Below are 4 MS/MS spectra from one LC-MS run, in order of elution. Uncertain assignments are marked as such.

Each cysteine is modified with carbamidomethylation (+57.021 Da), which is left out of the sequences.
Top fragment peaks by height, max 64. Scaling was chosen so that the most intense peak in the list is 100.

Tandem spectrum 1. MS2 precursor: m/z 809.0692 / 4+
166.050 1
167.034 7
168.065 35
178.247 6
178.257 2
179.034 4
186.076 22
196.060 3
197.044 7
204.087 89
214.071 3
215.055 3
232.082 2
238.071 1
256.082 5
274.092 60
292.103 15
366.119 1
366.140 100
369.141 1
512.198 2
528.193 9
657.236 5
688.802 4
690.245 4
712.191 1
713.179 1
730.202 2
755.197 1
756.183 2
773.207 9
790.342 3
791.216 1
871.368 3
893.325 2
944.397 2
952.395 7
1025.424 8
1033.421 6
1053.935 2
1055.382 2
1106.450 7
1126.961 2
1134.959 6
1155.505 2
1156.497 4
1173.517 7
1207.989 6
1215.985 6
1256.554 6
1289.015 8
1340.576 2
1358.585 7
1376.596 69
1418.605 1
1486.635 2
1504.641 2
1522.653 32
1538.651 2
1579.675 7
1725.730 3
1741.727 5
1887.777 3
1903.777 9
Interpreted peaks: none
Likeliest peptide: no reliable match

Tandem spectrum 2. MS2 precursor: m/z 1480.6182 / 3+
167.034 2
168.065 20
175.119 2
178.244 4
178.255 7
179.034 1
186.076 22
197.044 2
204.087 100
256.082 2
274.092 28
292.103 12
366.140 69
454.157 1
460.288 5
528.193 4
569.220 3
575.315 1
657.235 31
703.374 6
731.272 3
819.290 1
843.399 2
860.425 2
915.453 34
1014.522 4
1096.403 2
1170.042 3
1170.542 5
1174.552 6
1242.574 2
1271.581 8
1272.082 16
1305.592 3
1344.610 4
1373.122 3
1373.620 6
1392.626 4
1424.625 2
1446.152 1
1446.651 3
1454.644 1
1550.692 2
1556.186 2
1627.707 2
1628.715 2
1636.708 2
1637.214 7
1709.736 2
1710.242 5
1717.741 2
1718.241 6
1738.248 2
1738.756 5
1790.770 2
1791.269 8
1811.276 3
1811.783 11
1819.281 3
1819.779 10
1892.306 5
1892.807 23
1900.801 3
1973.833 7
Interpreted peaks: 204.09 HexNAc oxonium, 366.14 HexHexNAc oxonium, 915.45 y8, 657.24 HexHexNAcNeuAc oxonium, 274.09 NeuAc-H2O oxonium, 186.08 HexNAc-H2O oxonium, 168.07 HexNAc-2H2O oxonium, 1272.08 Y1^2 13C, 292.10 NeuAc oxonium, 1271.58 Y1^2, 1373.62 Y2^2 13C, 1174.55 y10, 703.37 y6, 1170.54 Y0^2 13C, 460.29 y4, 1014.52 y9, 528.19 Hex2HexNAc oxonium, 1392.63 y12, 1344.61 Y1+Fuc^2, 1305.59 y11, 1373.12 Y2^2, 1446.65 Y2+Fuc^2 13C, 1170.04 Y0^2, 175.12 y1, 1550.69 y14, 1424.63 b13, 1636.71 b15, 860.43 b8, 843.40 b8-NH3, 1446.15 Y2+Fuc^2, 575.32 y5
Likeliest peptide: GLTFQQN(+2100.76)ASSMCVPDQDTAIR
Reliability: 90%
Backbone bonds with an ion: 11 of 20

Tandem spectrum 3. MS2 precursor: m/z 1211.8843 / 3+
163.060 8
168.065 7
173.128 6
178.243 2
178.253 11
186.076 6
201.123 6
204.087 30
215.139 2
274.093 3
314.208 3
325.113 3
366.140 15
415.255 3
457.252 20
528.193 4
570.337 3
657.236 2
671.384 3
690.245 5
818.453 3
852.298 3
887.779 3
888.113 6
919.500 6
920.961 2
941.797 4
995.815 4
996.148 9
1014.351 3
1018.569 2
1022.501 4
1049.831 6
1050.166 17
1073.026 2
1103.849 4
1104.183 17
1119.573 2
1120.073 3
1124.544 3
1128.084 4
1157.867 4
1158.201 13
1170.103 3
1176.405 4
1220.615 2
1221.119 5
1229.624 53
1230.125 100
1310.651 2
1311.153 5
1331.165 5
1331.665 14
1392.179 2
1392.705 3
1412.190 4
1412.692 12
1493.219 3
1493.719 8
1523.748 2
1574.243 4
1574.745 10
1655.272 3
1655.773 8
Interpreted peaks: 1230.13 Y1^2 13C, 1229.62 Y1^2, 204.09 HexNAc oxonium, 457.25 y4, 1050.17 Y5^3 13C, 366.14 HexHexNAc oxonium, 1331.67 Y2^2 13C, 1412.69 Y3^2 13C, 1574.75 Y5^2 13C, 996.15 Y4^3 13C, 1493.72 Y4^2 13C, 168.07 HexNAc-2H2O oxonium, 186.08 HexNAc-H2O oxonium, 888.11 Y2^3 13C, 173.13 a2, 1049.83 Y5^3, 919.50 y8, 201.12 b2, 1331.17 Y2^2, 1128.08 Y0^2, 528.19 Hex2HexNAc oxonium, 1412.19 Y3^2, 1574.24 Y5^2, 941.80 Y3^3, 995.82 Y4^3, 671.38 y6, 415.26 b4, 1493.22 Y4^2, 887.78 Y2^3, 818.45 y7, 314.21 b3, 570.34 y5, 920.96 y17^2, 215.14 internal LT, 1018.57 y9
Likeliest peptide: TVLTPATNHMGNVTFTIPANR plus an N-glycan near 1378 Da; its composition is open
Reliability: 90%

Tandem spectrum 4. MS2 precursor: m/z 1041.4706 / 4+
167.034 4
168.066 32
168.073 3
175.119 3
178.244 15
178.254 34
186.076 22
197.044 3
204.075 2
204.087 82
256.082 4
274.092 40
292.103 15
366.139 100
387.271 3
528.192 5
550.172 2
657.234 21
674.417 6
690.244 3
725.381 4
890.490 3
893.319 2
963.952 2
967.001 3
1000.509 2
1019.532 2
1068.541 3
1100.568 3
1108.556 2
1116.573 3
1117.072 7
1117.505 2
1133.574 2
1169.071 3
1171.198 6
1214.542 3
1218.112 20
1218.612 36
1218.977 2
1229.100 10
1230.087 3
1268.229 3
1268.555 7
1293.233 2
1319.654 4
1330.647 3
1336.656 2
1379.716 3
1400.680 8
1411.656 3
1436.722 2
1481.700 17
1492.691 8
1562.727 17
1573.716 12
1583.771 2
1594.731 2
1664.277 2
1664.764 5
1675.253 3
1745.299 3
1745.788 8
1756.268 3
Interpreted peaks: 366.14 HexHexNAc oxonium, 204.09 HexNAc oxonium, 1218.61 Y1^2 13C, 168.07 HexNAc-2H2O oxonium, 186.08 HexNAc-H2O oxonium, 1218.11 Y1^2, 1562.73 Y5^2, 1481.70 Y4^2, 1400.68 Y3^2, 674.42 y6, 528.19 Hex2HexNAc oxonium, 725.38 b7, 1319.65 Y2^2, 890.49 y8, 967.00 y17^2, 175.12 y1, 387.27 y3, 1379.72 y12, 1133.57 y10, 1000.51 b9, 1019.53 y9
Likeliest peptide: LDAPTNLQFVNETDSTVLVR plus an N-glycan near 1931 Da; its composition is open
Reliability: 90%

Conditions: Sample source (organism): Homo sapiens. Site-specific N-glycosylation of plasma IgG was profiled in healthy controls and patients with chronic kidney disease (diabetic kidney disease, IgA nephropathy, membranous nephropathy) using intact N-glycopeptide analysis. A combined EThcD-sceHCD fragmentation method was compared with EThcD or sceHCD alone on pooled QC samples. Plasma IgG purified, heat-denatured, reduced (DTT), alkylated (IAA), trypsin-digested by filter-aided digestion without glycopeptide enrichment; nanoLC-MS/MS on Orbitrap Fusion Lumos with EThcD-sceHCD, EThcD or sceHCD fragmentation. Enzyme used for proteolysis: trypsin. Spectra were recorded on Orbitrap Fusion Lumos using HCD fragmentation.